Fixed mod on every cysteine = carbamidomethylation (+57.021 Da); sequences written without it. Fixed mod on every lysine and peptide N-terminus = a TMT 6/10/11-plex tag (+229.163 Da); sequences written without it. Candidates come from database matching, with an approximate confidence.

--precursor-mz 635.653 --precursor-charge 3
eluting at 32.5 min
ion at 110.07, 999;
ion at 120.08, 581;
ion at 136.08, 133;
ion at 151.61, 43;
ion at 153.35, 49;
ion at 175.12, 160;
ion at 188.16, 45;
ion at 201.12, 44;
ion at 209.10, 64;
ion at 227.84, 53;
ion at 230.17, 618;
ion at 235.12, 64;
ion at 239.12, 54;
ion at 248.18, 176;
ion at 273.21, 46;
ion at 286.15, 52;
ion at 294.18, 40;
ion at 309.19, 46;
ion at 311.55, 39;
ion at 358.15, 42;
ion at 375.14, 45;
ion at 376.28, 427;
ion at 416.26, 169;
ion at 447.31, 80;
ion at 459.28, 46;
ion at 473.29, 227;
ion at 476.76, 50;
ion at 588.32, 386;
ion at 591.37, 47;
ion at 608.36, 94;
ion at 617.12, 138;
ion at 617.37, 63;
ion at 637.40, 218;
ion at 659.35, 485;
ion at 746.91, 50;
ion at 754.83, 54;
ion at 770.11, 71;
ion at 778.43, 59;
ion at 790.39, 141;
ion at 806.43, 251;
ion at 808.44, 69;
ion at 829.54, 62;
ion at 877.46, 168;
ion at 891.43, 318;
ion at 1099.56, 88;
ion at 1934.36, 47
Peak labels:
- y(1) +R, 175.12
- y(3) +LQ, 416.26
- y(6) +MQD, 790.39
- y(7) +T, 891.43
- b(3) +SAA, 459.28
- b(4) +E, 588.32
- b(5) +A, 659.35
- b(6) +F, 806.43
- b(7) +A, 877.46
- y(2)-17, 286.15
- a(6), 778.43
- AH internal, 209.10
- HT internal, 239.12
- MQD internal, 375.14
- immonium H, 110.07
- immonium F, 120.08
- tag ion, 230.17
Proposed peptide: SAAEAFAHTMQDLQR (98%)
PTMs: only the fixed ones
Elemental formula: C78[13C]4H130N23[15N]O26S
Calculated monoisotopic mass: 1903.9413 Da
Intensity explained: 64%
Backbone bonds with an ion: 9 of 14
Precursor neutral mass: 1903.937 Da
Order taken from the database: S1-A3, M10-D12, L13-Q14

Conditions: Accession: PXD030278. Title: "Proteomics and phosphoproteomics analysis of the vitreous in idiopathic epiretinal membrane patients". The sample was taken from Homo sapiens. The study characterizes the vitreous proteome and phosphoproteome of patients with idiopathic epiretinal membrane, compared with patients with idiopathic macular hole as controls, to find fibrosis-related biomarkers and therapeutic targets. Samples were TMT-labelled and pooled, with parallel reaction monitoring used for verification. Recorded for this sample: material: vitreous humor. Protease for the digest: trypsin. The measurements used Orbitrap Exploris 480 as the mass spectrometer and HCD for fragmentation.